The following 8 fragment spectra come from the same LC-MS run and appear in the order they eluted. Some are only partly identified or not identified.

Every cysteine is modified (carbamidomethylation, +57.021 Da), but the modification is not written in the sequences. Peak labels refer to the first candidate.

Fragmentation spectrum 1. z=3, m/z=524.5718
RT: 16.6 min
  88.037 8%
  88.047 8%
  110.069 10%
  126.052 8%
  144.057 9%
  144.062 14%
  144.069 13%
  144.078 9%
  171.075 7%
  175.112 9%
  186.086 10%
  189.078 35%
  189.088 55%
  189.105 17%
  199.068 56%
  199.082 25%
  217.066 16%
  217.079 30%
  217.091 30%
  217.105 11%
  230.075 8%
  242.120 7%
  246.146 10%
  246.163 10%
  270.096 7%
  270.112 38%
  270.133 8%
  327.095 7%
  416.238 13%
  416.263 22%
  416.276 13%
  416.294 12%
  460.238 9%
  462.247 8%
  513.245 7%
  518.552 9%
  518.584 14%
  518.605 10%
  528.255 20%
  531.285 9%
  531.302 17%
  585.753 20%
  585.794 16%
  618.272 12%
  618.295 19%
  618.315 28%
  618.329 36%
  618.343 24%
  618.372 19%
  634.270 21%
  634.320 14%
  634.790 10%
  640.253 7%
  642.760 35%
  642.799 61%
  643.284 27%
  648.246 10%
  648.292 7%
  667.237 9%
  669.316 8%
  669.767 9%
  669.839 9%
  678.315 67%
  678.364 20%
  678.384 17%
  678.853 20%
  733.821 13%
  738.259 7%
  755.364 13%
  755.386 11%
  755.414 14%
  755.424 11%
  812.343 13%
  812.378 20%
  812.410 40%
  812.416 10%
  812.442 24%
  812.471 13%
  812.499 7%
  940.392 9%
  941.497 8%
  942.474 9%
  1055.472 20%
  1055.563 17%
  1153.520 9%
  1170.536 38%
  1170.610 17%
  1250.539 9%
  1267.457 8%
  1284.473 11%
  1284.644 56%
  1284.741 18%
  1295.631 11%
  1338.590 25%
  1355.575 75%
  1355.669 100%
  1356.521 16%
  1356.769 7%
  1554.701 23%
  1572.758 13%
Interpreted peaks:
y2: 246.163
y4: 416.263
y5: 531.285
y6: 618.315
y7: 755.386
y8: 812.410
y10: 1055.472
y10^2: 528.255
y11: 1170.536
y11^2: 585.753
y12^2: 642.799
y13: 1355.575
y13^2: 678.315
b2: 217.079
y11-17: 1153.520
y12-17^2: 634.270
y13-17: 1338.590
y13-18^2: 669.316
y13-17^2: 669.767
b2-18: 199.068
b3-18: 270.112
a1: 88.037
a2: 189.088
precursor-18^3: 518.552
immonium H: 110.069
Potential peptides: {"DTANDNEGHSDGLAR": 0.99}
Modifications: none
Bond coverage: 10 of 14
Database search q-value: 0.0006

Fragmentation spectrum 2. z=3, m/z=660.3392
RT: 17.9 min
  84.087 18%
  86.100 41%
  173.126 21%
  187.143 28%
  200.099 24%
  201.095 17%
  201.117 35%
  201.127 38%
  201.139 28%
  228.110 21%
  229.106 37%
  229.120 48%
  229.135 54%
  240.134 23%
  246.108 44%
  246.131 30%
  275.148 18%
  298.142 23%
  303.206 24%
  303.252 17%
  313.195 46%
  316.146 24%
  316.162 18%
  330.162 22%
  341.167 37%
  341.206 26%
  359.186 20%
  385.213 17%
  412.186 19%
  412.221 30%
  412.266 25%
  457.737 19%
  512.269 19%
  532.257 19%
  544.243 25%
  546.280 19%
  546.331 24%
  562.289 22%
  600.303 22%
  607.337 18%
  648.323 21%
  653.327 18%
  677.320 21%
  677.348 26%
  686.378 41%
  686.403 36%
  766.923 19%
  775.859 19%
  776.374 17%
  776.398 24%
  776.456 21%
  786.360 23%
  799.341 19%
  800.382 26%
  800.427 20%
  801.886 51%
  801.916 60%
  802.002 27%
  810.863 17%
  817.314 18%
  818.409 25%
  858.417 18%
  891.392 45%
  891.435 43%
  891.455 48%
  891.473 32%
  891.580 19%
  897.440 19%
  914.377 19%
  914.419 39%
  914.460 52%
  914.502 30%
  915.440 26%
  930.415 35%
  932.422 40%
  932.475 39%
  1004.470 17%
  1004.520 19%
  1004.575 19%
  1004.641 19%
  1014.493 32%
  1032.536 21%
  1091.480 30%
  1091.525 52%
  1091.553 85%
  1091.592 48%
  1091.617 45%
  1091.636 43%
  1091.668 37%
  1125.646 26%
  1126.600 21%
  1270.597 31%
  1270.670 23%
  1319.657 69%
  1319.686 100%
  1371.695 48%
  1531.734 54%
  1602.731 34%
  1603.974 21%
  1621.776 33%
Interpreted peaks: nothing assigned
Potential peptides: none found

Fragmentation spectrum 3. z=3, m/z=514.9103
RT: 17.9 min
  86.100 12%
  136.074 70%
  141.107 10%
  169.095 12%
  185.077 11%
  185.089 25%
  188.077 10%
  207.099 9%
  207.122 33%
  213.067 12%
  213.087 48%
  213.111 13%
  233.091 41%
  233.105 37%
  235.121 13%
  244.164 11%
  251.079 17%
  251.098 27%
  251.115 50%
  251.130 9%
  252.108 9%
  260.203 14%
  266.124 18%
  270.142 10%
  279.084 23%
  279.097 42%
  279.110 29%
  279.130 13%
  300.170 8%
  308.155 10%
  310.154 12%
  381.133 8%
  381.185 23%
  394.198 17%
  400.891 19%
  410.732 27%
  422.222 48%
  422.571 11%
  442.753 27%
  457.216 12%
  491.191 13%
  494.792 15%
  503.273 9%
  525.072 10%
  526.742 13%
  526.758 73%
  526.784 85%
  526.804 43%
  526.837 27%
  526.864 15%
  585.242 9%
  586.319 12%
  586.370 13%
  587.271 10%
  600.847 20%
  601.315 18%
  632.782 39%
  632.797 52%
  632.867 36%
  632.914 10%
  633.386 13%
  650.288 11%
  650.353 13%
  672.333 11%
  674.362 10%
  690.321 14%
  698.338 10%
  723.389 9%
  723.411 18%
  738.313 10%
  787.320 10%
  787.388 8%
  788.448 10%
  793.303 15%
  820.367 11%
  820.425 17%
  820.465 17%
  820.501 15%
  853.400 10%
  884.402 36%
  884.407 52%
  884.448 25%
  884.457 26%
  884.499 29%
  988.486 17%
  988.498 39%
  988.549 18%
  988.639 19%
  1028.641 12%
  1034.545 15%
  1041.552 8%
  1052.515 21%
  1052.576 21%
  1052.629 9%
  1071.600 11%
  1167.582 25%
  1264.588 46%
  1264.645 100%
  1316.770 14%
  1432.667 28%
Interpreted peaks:
y2: 260.203
y4: 503.273
y6: 787.388
y6^2: 394.198
y7: 884.448
y9: 1052.515
y9^2: 526.758
y10: 1167.582
y11: 1264.588
y11^2: 632.797
y12^2: 690.321
b2: 279.097
b4: 491.191
b10^2: 585.242
y5-64: 586.319
y6-64: 723.389
y9-18: 1034.545
b7-18: 738.313
a2: 251.098
internal PDPA: 381.185
immonium L/I: 86.100
immonium Y: 136.074
Potential peptides: {"YDPDPAPHM(+15.99)ENLK": 0.99}
Modifications: oxidation on M9
Bond coverage: 9 of 12
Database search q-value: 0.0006

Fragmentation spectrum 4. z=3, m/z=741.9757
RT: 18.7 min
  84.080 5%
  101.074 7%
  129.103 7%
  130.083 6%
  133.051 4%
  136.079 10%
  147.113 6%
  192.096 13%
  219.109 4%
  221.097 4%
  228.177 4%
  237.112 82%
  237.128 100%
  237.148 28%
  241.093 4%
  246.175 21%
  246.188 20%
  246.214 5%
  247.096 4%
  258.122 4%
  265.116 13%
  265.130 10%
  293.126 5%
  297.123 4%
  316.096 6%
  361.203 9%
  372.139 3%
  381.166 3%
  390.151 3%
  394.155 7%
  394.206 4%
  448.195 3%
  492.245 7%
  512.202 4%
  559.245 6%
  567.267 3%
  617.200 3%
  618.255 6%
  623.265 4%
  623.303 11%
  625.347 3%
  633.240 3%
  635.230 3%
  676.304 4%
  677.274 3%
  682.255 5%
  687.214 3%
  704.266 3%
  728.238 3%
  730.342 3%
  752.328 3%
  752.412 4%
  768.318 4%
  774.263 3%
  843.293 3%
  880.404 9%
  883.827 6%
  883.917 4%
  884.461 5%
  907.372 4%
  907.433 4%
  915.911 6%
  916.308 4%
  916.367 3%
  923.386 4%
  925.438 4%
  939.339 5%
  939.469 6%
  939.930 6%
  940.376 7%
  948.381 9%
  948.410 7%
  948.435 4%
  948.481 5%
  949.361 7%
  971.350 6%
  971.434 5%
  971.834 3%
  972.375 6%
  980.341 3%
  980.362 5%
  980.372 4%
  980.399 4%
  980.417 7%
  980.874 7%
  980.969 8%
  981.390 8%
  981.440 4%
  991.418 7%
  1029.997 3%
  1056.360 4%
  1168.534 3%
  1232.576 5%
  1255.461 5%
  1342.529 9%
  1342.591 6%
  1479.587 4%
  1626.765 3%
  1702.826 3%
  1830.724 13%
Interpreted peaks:
y1: 147.113
y2: 246.175
y3: 361.203
y4: 492.245
y5: 623.303
y6: 752.328
y7: 880.404
y10: 1255.461
y11: 1342.529
y12: 1479.587
y15: 1830.724
y16^2: 980.372
b2: 265.116
b3: 394.155
b9: 1056.360
y1-18: 129.103
y1-17: 130.083
y8-17: 991.418
y16-18^2: 971.350
y16-17^2: 971.834
b2-18: 247.096
b12-17^2: 728.238
a2: 237.128
immonium K-17: 84.080
immonium Y: 136.079
y16^2 iso1: 980.874
y16^2 iso2: 981.390
Potential peptides: {"TYEGM(+15.99)M(+15.99)HSSCQQEMMDVK": 0.99}
Modifications: oxidation on M5 and oxidation on M6
Bond coverage: 13 of 17
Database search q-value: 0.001

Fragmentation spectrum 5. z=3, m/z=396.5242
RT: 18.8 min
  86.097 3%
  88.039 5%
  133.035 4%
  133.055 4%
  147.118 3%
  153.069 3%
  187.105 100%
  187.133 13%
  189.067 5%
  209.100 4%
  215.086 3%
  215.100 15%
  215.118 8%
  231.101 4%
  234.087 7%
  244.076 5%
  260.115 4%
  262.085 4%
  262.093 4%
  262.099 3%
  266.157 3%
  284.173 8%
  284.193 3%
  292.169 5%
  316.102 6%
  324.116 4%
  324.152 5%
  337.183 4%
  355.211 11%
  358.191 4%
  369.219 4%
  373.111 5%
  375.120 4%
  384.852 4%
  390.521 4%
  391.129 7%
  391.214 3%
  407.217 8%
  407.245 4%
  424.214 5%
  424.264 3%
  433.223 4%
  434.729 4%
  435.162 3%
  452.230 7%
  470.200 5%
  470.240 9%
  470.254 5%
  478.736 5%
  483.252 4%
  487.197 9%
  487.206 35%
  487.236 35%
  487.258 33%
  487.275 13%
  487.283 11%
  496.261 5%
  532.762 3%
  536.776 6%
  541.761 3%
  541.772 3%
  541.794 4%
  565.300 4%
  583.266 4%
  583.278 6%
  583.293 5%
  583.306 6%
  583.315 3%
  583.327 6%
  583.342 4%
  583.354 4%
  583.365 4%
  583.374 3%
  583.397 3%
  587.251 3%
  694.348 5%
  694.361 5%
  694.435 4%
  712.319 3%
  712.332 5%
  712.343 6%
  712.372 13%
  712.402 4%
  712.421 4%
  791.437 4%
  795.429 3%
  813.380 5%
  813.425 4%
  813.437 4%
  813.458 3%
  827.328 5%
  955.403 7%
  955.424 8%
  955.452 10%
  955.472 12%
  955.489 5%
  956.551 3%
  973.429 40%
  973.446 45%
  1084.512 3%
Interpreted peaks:
y1: 147.118
y2: 284.173
y3: 355.211
y4: 470.240
y5: 583.315
y5^2: 292.169
y6: 712.372
y7: 813.425
y7^2: 407.217
y8: 973.446
y8^2: 487.236
y9^2: 536.776
b2: 215.100
b3: 375.120
y4-18: 452.230
y5-18: 565.300
y6-18: 694.348
y7-18: 795.429
y8-18: 955.424
a1: 88.039
a2: 187.105
precursor-18^3: 390.521
internal CTE: 391.129
immonium L/I: 86.097
Potential peptides: {"DVCTELDAHK": 0.99}
Modifications: only the fixed ones
Bond coverage: 9 of 9
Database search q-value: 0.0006

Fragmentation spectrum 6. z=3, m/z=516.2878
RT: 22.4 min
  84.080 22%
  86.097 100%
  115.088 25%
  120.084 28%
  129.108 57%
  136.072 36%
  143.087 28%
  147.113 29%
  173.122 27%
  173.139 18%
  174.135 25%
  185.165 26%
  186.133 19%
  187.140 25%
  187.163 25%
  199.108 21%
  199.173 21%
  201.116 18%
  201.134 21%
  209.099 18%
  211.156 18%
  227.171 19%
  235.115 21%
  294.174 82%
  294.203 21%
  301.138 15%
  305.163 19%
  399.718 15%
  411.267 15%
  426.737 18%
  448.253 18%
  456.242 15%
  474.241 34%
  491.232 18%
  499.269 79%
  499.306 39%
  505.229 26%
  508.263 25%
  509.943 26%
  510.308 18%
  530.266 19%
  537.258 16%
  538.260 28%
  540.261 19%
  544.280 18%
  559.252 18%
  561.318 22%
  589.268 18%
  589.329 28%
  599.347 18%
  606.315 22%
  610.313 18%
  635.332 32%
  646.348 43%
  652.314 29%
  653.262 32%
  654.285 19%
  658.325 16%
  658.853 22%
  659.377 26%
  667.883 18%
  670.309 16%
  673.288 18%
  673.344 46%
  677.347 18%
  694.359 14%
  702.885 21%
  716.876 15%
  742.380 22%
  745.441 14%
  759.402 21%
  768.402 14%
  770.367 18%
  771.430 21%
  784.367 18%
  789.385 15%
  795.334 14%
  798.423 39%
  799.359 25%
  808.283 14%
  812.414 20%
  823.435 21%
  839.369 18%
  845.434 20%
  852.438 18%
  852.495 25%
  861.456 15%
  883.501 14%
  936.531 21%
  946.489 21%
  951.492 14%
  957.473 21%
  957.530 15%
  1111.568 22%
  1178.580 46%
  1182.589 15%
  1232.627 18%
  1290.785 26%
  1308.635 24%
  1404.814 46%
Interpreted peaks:
y1: 147.113
y2: 294.174
y4: 448.253
y6: 646.348
b7-18: 812.414
immonium K-17: 84.080
Potential peptides: {"QKDQTTKAPTGPFK": 0.90}
Modifications: none
Bond coverage: 4 of 13
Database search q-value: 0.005

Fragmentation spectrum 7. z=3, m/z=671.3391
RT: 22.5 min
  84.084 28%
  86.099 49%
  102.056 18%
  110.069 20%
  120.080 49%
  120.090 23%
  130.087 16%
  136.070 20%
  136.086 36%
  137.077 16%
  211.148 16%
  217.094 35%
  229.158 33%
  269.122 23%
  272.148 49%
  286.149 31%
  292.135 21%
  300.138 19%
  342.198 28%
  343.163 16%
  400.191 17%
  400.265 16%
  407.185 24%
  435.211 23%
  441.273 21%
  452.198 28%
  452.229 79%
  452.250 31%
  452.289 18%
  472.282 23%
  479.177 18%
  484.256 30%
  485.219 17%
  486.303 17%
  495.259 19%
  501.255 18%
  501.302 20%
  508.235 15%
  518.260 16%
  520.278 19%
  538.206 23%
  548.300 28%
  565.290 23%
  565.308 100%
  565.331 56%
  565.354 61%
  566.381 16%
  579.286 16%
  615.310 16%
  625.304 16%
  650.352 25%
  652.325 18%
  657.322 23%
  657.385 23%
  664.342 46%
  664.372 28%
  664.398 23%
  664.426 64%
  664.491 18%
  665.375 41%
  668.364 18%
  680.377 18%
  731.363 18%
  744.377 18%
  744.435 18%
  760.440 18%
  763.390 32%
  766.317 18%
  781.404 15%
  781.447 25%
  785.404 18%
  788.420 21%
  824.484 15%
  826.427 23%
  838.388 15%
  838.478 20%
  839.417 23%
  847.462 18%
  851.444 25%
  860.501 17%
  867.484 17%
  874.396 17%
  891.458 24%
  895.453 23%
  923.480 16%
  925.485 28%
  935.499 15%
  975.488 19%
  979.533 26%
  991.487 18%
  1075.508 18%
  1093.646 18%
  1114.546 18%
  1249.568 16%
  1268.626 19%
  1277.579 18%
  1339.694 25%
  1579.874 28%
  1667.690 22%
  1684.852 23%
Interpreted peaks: nothing assigned
Potential peptides: unknown

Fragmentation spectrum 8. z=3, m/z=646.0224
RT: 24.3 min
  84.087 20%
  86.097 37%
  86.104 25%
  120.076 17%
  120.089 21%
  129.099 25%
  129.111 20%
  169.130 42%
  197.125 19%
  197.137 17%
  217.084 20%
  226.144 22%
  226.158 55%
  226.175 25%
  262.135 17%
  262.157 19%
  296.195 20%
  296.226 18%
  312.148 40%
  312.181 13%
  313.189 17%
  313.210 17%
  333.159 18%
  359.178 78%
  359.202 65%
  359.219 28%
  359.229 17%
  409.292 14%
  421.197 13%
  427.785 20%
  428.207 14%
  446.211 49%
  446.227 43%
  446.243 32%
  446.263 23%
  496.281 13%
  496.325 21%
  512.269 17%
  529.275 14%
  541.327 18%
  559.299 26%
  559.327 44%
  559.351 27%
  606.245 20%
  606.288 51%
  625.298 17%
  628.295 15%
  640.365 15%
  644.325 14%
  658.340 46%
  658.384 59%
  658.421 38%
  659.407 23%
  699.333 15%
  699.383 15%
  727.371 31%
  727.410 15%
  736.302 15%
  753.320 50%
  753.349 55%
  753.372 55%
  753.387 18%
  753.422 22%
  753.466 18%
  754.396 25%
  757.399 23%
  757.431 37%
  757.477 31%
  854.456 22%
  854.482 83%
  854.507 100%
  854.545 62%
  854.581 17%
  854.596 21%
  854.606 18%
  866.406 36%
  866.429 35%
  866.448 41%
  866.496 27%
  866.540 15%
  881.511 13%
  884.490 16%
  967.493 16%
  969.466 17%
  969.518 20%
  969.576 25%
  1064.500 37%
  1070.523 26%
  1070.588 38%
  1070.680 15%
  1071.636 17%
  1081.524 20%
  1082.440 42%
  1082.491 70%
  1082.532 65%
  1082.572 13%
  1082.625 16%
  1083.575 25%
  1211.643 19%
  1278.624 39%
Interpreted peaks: nothing assigned
Potential peptides: no reliable match

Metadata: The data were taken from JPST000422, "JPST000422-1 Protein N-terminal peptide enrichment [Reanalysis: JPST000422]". Conditions of this sample: run type: fraction series; organism: Homo sapiens; strain: HEK293T; material: cells; extract: TrypN digest, SCX salt gradient fractionation; fraction: SCX fraction 29. The peptides come from proteins digested with trypsin. Tandem mass spectra were obtained on Orbitrap Fusion Lumos.